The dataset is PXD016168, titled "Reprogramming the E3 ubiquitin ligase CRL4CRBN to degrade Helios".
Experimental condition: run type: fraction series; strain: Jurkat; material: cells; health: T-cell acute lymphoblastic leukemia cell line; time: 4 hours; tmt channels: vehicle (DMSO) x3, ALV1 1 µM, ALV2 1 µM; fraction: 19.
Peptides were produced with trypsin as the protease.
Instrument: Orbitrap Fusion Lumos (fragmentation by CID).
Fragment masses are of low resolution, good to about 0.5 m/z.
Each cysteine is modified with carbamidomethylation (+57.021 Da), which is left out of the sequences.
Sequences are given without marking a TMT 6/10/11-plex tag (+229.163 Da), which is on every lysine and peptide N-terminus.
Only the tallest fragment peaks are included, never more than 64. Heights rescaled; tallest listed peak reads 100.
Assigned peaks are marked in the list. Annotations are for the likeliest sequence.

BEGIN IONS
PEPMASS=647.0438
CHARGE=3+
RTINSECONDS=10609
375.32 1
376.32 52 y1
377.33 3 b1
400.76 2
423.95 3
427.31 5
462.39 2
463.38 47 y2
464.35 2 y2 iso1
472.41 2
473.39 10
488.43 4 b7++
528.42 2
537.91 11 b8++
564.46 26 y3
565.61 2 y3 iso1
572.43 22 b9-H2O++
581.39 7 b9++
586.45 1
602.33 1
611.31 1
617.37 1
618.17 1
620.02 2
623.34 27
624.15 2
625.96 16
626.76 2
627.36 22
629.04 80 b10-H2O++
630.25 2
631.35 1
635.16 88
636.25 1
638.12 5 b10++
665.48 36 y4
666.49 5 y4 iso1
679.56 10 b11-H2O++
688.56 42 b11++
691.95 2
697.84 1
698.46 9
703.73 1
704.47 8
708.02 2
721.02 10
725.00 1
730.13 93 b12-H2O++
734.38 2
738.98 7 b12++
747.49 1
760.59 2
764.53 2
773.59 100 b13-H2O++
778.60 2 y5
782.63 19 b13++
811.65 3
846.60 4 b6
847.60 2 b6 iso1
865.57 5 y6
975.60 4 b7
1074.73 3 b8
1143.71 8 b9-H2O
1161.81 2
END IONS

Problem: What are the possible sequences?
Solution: FVVDGVEVSITTSK (0.99)

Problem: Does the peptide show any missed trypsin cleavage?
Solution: No.

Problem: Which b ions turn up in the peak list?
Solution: b1, b6, b7, b8, b9, b10, b11, b12 and b13.